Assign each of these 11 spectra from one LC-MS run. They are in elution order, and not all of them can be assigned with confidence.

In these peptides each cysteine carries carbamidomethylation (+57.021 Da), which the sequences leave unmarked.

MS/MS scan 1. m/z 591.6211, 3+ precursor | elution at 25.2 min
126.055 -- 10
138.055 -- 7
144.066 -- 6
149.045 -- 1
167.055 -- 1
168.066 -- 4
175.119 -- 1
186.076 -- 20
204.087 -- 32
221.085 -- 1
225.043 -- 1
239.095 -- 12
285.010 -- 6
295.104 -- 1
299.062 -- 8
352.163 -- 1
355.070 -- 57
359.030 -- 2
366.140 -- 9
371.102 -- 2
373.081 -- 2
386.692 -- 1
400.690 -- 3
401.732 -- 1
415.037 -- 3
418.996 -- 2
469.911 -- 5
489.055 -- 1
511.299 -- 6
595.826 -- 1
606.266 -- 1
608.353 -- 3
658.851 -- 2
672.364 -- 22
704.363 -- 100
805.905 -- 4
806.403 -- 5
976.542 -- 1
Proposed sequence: no peptide assigned

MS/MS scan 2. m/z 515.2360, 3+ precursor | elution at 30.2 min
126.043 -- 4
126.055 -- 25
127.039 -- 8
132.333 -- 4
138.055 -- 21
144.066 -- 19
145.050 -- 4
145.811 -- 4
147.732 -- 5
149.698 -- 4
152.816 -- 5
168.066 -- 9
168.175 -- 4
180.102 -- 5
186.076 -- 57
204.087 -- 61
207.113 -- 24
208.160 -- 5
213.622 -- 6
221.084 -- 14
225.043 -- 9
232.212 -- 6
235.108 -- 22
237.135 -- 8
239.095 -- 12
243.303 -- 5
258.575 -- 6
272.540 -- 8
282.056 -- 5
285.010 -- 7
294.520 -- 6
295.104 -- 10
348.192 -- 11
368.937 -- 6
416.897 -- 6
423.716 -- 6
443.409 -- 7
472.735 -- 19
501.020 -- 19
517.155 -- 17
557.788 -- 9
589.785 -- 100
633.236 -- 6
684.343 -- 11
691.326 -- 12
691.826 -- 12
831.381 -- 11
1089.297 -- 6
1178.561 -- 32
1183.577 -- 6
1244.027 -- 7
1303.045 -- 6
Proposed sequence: unknown

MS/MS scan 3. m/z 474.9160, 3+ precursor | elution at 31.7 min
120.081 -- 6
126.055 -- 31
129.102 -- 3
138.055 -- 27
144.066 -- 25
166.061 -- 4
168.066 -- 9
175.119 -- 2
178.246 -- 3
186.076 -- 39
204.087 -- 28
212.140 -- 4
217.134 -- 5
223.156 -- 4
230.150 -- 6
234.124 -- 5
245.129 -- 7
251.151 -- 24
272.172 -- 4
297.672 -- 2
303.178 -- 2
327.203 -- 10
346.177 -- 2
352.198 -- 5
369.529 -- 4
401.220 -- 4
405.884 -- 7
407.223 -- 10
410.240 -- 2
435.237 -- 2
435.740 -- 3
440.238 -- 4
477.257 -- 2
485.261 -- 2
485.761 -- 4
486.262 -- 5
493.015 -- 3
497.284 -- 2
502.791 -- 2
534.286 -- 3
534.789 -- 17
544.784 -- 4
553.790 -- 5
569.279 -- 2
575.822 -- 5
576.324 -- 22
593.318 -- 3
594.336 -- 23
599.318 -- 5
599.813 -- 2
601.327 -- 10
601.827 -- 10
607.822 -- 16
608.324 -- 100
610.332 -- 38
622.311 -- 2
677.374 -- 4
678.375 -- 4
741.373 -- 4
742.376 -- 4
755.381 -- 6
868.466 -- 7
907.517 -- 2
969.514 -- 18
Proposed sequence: LHTLSVEHQR with O-linked sugar of composition HexNAc1 (+203.079 Da); the site is not settled
Match confidence: fairly high, 90%
Alternatives: n/a
Labelled peaks: {"186.076": "HexNAc-H2O oxonium", "610.332": "Y0++", "204.087": "HexNAc oxonium", "138.055": "HexNAc fragment oxonium", "144.066": "HexNAc fragment oxonium", "251.151": "b(2)", "969.514": "y(8)", "407.223": "Y0+++", "168.066": "HexNAc-2H2O oxonium", "868.466": "y(7)", "755.381": "y(6)", "352.198": "b(3)", "553.790": "y(9)++", "369.529": "y(9)+++", "440.238": "y(3)", "544.784": "y(9)-H2O++", "223.156": "a(2)", "303.178": "y(2)", "175.119": "y(1)", "569.279": "y(4)", "485.261": "y(8)++"}

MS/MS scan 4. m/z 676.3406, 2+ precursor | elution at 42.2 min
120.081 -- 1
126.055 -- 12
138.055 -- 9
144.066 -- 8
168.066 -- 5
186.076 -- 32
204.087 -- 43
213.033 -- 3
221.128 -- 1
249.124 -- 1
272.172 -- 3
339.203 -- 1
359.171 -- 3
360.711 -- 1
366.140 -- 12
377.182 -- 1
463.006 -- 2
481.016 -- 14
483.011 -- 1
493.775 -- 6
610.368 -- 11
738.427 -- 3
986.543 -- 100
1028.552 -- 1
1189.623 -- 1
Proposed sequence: FT(O-HexNAc1Hex1)QPLQPR
Match confidence: fairly high, 90%
Alternatives: n/a
PTMs: O-linked sugar of composition HexNAc1Hex1 on T2 | Elemental formula: C59H94N14O22 | Species: Homo sapiens
Labelled peaks: {"986.543": "Y0", "204.087": "HexNAc oxonium", "186.076": "HexNAc-H2O oxonium", "366.140": "HexHexNAc oxonium", "610.368": "y(5)", "138.055": "HexNAc fragment oxonium", "144.066": "HexNAc fragment oxonium", "493.775": "Y0++", "168.066": "HexNAc-2H2O oxonium", "272.172": "y(2)", "738.427": "y(6)", "359.171": "b(3)-H2O", "377.182": "b(3)", "120.081": "imm. F", "339.203": "internal-QPL", "221.128": "a(2)", "249.124": "b(2)", "1189.623": "Y1"}

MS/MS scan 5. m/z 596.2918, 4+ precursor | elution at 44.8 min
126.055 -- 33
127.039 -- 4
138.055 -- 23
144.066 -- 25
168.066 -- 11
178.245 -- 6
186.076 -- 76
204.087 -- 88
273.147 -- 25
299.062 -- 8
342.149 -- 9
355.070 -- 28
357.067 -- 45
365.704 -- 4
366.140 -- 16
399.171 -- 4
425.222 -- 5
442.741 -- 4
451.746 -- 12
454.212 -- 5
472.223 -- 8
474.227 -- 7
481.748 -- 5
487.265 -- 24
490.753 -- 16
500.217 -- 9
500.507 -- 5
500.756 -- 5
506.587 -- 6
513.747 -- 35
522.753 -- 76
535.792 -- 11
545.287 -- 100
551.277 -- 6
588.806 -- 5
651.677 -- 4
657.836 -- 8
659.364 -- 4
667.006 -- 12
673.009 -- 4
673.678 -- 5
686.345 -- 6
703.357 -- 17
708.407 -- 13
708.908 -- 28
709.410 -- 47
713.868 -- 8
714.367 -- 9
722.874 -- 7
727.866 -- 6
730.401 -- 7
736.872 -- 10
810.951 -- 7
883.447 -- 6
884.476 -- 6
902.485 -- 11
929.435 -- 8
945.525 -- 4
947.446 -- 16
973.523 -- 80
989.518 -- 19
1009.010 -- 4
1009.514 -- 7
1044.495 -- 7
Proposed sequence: LSLHHAATAAPPM(ox)GTPLCR with O-linked sugar of composition HexNAc1Hex1 (+365.132 Da); the site is not settled
Match confidence: fairly high, 90%
Alternatives: n/a
Labelled peaks: {"545.287": "y(4)", "204.087": "HexNAc oxonium", "973.523": "b(10)", "186.076": "HexNAc-H2O oxonium", "522.753": "y(9)++", "513.747": "y(9)-H2O++", "273.147": "y(4)++", "144.066": "HexNAc fragment oxonium", "487.265": "b(10)++", "138.055": "HexNAc fragment oxonium", "703.357": "y(6)", "366.140": "HexHexNAc oxonium", "490.753": "y(9)-CH4SO++", "947.446": "y(8)", "451.746": "b(9)++", "168.066": "HexNAc-2H2O oxonium", "902.485": "b(9)", "535.792": "b(11)++", "736.872": "b(15)++", "342.149": "internal-PPM(ox)", "500.217": "internal-PPM(ox)GT", "657.836": "b(13)++", "929.435": "y(8)-H2O", "472.223": "internal-TPLC", "730.401": "b(7)", "1009.514": "Y0++ isotope", "1044.495": "y(9)", "474.227": "y(8)++", "883.447": "y(8)-CH4SO", "884.476": "b(9)-H2O", "686.345": "b(14)++", "727.866": "b(15)-H2O++", "945.525": "a(10)", "399.171": "internal-PPM(ox)G", "659.364": "b(6)", "442.741": "b(9)-H2O++", "673.009": "Y0+++", "1009.010": "Y0++", "365.704": "b(7)++"}

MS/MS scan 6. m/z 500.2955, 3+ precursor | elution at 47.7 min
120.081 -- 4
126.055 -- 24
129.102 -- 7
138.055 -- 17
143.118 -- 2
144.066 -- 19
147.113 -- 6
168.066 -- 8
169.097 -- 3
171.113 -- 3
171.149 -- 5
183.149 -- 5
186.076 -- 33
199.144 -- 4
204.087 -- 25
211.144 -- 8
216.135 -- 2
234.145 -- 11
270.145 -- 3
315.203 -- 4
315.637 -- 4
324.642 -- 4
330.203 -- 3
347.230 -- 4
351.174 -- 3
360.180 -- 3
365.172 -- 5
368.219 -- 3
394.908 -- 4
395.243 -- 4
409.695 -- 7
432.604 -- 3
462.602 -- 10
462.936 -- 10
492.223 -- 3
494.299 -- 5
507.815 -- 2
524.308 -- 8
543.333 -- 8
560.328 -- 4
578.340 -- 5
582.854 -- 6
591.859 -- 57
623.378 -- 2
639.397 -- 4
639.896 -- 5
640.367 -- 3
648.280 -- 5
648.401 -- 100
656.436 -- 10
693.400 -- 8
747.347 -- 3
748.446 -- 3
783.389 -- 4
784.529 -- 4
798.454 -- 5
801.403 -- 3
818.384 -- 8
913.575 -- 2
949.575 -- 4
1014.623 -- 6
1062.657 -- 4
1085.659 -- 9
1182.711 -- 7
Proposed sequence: LPATEKPVLLSK + O-linked sugar of composition HexNAc1 (+203.079 Da) (site open)
Match confidence: fairly high, 90%
Alternatives: n/a
Labelled peaks: {"648.401": "Y0++", "591.859": "y(11)++", "186.076": "HexNAc-H2O oxonium", "204.087": "HexNAc oxonium", "144.066": "HexNAc fragment oxonium", "138.055": "HexNAc fragment oxonium", "234.145": "y(2)", "656.436": "y(6)", "1085.659": "y(10)", "168.066": "HexNAc-2H2O oxonium", "543.333": "y(10)++", "211.144": "b(2)", "129.102": "y(1)-H2O", "1182.711": "y(11)", "582.854": "y(11)-H2O++", "1014.623": "y(9)", "147.113": "y(1)", "183.149": "a(2)", "1062.657": "b(10)", "949.575": "b(9)", "784.529": "y(7)", "395.243": "y(11)+++ isotope", "347.230": "y(3)", "394.908": "y(11)+++", "640.367": "b(6)", "330.203": "y(3)-NH3", "169.097": "internal-PA", "432.604": "Y0+++", "270.145": "internal-PAT", "507.815": "y(9)++", "913.575": "y(8)", "216.135": "y(2)-H2O"}

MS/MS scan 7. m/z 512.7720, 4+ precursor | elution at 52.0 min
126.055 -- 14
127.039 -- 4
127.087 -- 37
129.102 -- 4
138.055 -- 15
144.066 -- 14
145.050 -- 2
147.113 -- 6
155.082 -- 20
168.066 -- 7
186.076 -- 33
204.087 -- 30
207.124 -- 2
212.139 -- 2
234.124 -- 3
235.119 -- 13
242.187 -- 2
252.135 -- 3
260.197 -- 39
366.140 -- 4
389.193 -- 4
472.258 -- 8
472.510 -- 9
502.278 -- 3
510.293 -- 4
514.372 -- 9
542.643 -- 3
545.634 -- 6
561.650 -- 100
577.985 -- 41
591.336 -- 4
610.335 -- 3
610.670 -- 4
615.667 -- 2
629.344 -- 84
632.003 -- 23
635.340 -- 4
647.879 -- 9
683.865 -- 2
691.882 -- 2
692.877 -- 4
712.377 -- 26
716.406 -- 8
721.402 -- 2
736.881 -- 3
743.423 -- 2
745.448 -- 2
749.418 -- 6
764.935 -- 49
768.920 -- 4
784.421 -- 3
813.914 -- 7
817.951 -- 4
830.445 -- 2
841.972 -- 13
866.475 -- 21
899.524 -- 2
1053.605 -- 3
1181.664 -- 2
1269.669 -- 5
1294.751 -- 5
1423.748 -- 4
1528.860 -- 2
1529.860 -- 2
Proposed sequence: GPPHLQIRPPS(O-HexNAc1Hex1)QDLK
Match confidence: fairly high, 90%
Alternatives: n/a
PTMs: O-linked sugar of composition HexNAc1Hex1 on S11 | Elemental formula: C89H146N24O31 | Species: Homo sapiens
Labelled peaks: {"561.650": "Y0+++", "629.344": "Y1+++", "764.935": "y(13)++", "260.197": "y(2)", "127.087": "a(2)", "186.076": "HexNAc-H2O oxonium", "204.087": "HexNAc oxonium", "712.377": "b(13)++", "155.082": "b(2)", "138.055": "HexNAc fragment oxonium", "144.066": "HexNAc fragment oxonium", "841.972": "Y0++", "235.119": "internal-PH", "472.510": "Y1++++ isotope", "647.879": "y(11)++", "472.258": "Y1++++", "716.406": "y(12)++", "168.066": "HexNAc-2H2O oxonium", "147.113": "y(1)", "1294.751": "y(11)", "510.293": "y(13)+++", "129.102": "y(1)-H2O", "768.920": "b(14)++", "366.140": "HexHexNAc oxonium", "389.193": "b(4)", "591.336": "y(10)++", "1423.748": "b(13)", "502.278": "b(5)", "784.421": "y(7)", "542.643": "y(14)+++", "234.124": "b(3)-H2O", "252.135": "b(3)", "1053.605": "y(9)", "745.448": "internal-PHLQIR", "1529.860": "y(13) isotope", "1181.664": "y(10)", "899.524": "b(8)", "1528.860": "y(13)", "743.423": "b(7)", "207.124": "internal-PH-CO", "242.187": "y(2)-H2O"}

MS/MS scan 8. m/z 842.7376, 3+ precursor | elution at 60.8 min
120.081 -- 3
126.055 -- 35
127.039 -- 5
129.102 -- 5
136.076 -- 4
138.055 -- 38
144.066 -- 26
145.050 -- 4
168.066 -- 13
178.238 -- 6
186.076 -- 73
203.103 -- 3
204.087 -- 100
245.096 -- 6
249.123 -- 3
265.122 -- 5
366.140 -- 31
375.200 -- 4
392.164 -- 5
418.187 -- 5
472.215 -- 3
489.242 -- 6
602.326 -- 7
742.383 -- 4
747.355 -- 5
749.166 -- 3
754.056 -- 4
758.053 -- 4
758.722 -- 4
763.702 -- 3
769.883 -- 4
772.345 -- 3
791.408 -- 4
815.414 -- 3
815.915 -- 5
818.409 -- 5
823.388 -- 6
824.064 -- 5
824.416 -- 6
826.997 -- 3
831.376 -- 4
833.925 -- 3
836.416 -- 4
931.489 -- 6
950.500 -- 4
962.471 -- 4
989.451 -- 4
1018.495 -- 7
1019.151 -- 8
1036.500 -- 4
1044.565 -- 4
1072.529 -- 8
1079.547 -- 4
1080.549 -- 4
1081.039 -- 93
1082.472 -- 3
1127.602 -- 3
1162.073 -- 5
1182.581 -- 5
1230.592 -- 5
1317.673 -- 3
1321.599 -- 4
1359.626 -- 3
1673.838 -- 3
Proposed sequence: TCRPSTQSAQIESLLNNNK plus O-linked sugar of composition HexNAc1Hex1 (+365.132 Da), site not determined
Match confidence: fairly high, 90%
Alternatives: n/a
Labelled peaks: {"204.087": "HexNAc oxonium", "1081.039": "Y0++", "186.076": "HexNAc-H2O oxonium", "138.055": "HexNAc fragment oxonium", "366.140": "HexHexNAc oxonium", "144.066": "HexNAc fragment oxonium", "168.066": "HexNAc-2H2O oxonium", "602.326": "y(5)", "489.242": "y(4)", "931.489": "y(8)", "1230.592": "b(11)", "1182.581": "Y1++", "815.915": "y(15)-NH3++ isotope", "129.102": "y(1)-H2O", "418.187": "b(3)", "1044.565": "y(9)", "375.200": "y(3)", "989.451": "b(9)", "831.376": "b(7)", "950.500": "y(17)++", "815.414": "y(15)-NH3++", "1359.626": "b(12)", "472.215": "y(4)-NH3"}

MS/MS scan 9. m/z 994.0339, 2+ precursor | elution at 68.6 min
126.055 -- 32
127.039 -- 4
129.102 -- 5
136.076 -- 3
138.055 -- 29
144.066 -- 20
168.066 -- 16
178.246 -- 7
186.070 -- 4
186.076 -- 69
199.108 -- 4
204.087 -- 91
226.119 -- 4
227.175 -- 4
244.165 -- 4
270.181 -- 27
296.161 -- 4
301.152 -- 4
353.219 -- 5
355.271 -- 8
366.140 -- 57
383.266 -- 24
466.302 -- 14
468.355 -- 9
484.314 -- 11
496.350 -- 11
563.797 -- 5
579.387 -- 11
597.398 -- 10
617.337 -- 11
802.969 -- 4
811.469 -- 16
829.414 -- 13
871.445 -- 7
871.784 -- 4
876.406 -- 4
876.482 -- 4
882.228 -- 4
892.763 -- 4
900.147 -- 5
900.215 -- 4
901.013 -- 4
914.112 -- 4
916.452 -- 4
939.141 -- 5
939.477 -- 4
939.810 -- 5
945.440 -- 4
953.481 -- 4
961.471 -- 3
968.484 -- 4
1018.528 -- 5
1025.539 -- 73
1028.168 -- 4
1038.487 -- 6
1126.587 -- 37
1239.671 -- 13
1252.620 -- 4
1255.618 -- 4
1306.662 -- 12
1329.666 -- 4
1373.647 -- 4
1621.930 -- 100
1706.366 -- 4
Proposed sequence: LGVLITPVPDAQAATR, carrying O-linked sugar of composition HexNAc1Hex1 (+365.132 Da) at an undetermined site
Match confidence: fairly high, 90%
Alternatives: n/a
Labelled peaks: {"1621.930": "Y0", "204.087": "HexNAc oxonium", "1025.539": "y(10)", "186.076": "HexNAc-H2O oxonium", "366.140": "HexHexNAc oxonium", "1126.587": "y(11)", "138.055": "HexNAc fragment oxonium", "270.181": "b(3)", "383.266": "b(4)", "144.066": "HexNAc fragment oxonium", "168.066": "HexNAc-2H2O oxonium", "811.469": "Y0++", "1239.671": "y(12)", "829.414": "y(8)", "617.337": "y(6)", "579.387": "b(6)-H2O", "496.350": "b(5)", "597.398": "b(6)", "468.355": "a(5)", "355.271": "a(4)", "563.797": "y(11)++", "199.108": "internal-TP", "227.175": "internal-LI"}

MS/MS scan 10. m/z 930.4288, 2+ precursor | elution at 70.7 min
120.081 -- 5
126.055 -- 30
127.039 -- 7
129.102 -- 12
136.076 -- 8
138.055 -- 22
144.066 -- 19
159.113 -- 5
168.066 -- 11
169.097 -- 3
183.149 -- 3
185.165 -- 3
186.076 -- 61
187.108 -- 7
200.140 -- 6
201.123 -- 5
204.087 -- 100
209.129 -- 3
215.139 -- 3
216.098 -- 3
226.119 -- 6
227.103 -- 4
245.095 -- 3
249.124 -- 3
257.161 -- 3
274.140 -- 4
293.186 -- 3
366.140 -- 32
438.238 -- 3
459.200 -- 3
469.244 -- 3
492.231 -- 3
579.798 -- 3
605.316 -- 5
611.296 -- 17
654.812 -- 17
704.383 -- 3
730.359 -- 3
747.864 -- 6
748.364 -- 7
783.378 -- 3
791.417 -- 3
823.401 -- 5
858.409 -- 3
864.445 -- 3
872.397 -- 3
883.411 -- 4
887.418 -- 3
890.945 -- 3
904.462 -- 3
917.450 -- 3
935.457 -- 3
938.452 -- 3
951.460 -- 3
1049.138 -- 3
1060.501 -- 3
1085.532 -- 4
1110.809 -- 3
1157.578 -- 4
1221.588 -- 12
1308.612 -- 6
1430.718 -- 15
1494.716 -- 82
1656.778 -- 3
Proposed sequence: SVSPWM(ox)SVLSEEK with O-linked sugar of composition HexNAc1Hex1 (+365.132 Da); the site is not settled
Match confidence: fairly high, 90%
Alternatives: n/a
Labelled peaks: {"204.087": "HexNAc oxonium", "1494.716": "Y0", "186.076": "HexNAc-H2O oxonium", "366.140": "HexHexNAc oxonium", "138.055": "HexNAc fragment oxonium", "144.066": "HexNAc fragment oxonium", "654.812": "y(11)++", "611.296": "y(10)++", "129.102": "y(1)-H2O", "1221.588": "y(10)", "168.066": "HexNAc-2H2O oxonium", "748.364": "Y0++ isotope", "187.108": "b(2)", "747.864": "Y0++", "1308.612": "y(11)", "201.123": "internal-LS", "605.316": "y(5)", "159.113": "a(2)", "1157.578": "y(10)-CH4SO", "274.140": "b(3)", "492.231": "y(4)", "730.359": "internal-PWM(ox)SVL", "872.397": "b(8)-H2O", "938.452": "y(8)", "791.417": "y(7)", "704.383": "y(6)", "169.097": "b(2)-H2O"}

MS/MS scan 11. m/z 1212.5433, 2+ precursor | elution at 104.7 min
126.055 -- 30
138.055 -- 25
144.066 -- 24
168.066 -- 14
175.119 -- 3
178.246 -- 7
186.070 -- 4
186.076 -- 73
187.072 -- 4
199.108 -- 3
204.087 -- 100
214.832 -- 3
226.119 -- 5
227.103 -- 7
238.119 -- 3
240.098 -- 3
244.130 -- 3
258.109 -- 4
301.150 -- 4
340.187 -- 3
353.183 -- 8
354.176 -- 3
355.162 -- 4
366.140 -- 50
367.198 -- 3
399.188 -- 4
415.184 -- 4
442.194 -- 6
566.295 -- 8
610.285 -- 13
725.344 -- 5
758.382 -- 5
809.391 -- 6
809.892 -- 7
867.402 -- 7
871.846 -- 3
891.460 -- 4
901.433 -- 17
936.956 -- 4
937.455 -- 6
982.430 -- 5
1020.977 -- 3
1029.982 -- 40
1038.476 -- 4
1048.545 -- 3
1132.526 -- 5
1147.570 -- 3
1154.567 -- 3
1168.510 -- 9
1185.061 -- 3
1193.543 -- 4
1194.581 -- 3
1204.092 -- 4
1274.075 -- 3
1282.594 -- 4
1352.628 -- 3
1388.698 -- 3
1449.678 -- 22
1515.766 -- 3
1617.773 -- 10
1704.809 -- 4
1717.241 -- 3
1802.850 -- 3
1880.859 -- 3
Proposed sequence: GEAPS(O-HexNAc1Hex1)PAPALWDWDYLDR
Match confidence: fairly high, 90%
Alternatives: n/a
PTMs: O-linked sugar of composition HexNAc1Hex1 on S5 | Elemental formula: C109H154N24O39 | Species: Homo sapiens
Labelled peaks: {"204.087": "HexNAc oxonium", "186.076": "HexNAc-H2O oxonium", "366.140": "HexHexNAc oxonium", "1029.982": "Y0++", "138.055": "HexNAc fragment oxonium", "144.066": "HexNAc fragment oxonium", "1449.678": "y(11)", "901.433": "y(15)++", "168.066": "HexNAc-2H2O oxonium", "610.285": "b(7)", "1617.773": "y(13)", "1168.510": "y(8)", "566.295": "y(4)", "353.183": "internal-APSP", "867.402": "y(6)", "809.892": "y(13)++ isotope", "442.194": "b(5)", "809.391": "y(13)++", "937.455": "y(16)++ isotope", "982.430": "y(7)", "725.344": "y(11)++", "891.460": "b(10)", "258.109": "b(3)", "355.162": "b(4)", "187.072": "b(2)", "1704.809": "y(14)", "936.956": "y(16)++", "175.119": "y(1)", "1352.628": "y(10)", "240.098": "b(3)-H2O"}

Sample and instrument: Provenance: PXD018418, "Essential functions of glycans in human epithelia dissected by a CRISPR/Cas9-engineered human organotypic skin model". Sample from Homo sapiens. Cell lysis in RapiGest, reduction/alkylation, trypsin/chymotrypsin/Glu-C digestion, C18 cleanup, neuraminidase, Jacalin LWAC enrichment of O-GalNAc glycopeptides, high-pH reversed-phase fractionation; Orbitrap Fusion Lumos with ETD/HCD. The sample: run type: fraction series; strain: N/TERT-1 keratinocytes; material: cells; medium: Keratinocyte Serum-free Medium; extract: Jacalin LWAC O-GalNAc glycopeptide enrichment after neuraminidase; fraction: high pH fraction 3. The proteins had been digested by trypsin. MS/MS acquired on Orbitrap Fusion Lumos.